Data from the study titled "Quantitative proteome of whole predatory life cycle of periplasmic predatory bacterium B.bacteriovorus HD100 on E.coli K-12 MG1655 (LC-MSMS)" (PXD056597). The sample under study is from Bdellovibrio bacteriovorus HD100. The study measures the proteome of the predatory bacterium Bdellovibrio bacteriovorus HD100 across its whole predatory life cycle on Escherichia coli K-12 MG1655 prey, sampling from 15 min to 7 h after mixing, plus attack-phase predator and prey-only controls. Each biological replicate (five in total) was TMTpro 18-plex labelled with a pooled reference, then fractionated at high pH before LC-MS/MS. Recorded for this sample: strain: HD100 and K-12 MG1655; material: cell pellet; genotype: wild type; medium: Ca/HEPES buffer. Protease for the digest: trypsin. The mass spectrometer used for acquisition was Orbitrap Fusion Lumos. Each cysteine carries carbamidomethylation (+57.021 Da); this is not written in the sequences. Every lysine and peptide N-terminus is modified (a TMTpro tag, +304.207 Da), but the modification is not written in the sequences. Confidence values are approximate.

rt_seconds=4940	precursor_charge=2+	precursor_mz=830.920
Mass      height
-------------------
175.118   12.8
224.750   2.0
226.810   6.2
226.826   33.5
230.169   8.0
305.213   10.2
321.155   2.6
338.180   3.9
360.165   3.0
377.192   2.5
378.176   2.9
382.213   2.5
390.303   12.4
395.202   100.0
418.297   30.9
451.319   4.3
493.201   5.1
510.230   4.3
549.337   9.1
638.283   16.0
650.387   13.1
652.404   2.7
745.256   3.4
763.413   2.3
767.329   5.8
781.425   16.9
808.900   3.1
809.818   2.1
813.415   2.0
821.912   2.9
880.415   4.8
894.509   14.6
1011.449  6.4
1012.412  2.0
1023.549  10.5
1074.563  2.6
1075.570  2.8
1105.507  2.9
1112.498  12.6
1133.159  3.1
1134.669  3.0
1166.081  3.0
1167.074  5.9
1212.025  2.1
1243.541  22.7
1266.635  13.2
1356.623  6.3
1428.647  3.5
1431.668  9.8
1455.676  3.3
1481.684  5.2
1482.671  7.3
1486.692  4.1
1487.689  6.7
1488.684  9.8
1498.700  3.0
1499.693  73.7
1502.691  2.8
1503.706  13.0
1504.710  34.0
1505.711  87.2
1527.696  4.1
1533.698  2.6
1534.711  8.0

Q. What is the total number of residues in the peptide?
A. Residue count: 11.

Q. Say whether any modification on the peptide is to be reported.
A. No, none.

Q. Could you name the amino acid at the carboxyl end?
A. Arginine, R.

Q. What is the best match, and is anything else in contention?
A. LMTMLEQDGYR - 0.99

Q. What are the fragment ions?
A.
175.118 → y1
305.213 → intact tag
321.155 → y2-NH3
338.180 → y2
377.192 → y3-H2O
378.176 → y3-NH3
390.303 → a1
395.202 → y3
418.297 → b1
493.201 → y4-NH3
510.230 → y4
549.337 → b2
638.283 → y5
650.387 → b3
763.413 → b4-H2O
767.329 → y6
781.425 → b4
821.912 → prec-H2O²⁺
880.415 → y7
894.509 → b5
1011.449 → y8
1023.549 → b6
1112.498 → y9
1243.541 → y10
1266.635 → b8

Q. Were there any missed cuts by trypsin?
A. It has none.